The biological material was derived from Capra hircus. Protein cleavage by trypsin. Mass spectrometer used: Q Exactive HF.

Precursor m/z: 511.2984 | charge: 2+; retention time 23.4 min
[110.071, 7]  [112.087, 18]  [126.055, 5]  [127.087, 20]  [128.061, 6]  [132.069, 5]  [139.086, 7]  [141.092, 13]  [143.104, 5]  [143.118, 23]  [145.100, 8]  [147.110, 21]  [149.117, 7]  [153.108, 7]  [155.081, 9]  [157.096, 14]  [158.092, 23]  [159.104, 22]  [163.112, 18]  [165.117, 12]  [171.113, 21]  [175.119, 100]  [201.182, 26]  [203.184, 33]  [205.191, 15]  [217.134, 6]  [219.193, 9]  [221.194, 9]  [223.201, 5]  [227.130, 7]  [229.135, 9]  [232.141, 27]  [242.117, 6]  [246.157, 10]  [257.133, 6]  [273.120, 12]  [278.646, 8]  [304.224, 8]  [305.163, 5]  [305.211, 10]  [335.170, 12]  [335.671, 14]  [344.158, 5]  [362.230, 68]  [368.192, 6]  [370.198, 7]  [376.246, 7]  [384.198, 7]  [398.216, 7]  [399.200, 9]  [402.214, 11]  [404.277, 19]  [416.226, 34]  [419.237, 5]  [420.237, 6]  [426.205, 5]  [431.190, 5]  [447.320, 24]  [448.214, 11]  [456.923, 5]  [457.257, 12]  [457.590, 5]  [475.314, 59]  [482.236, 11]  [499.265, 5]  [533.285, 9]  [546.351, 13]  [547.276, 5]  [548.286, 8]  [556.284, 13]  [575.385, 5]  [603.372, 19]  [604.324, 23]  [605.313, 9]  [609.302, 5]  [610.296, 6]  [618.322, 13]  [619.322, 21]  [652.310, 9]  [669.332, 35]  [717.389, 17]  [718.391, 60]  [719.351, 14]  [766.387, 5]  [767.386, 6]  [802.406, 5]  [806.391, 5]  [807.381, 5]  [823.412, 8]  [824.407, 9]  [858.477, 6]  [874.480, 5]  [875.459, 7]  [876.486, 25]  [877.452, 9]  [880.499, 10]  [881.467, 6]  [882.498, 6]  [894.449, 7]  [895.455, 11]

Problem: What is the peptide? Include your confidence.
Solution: [iTRAQ8plex]-GIVTDGR
Probability: 90%

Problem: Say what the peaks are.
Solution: 112.087 (imm R-NH3), 158.092 (y1-NH3), 175.119 (y1), 232.141 (y2), 305.211 (intact tag), 362.230 (b1), 431.190 (y4-NH3), 447.320 (a2), 448.214 (y4), 475.314 (b2), 547.276 (y5)

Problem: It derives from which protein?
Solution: Agrin (AGRN, A0A452DTQ8), residues 837 to 843.

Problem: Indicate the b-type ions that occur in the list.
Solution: b1 and b2.

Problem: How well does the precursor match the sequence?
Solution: Compared with the calculated m/z (511.3008), the error amounts to -4.7 ppm.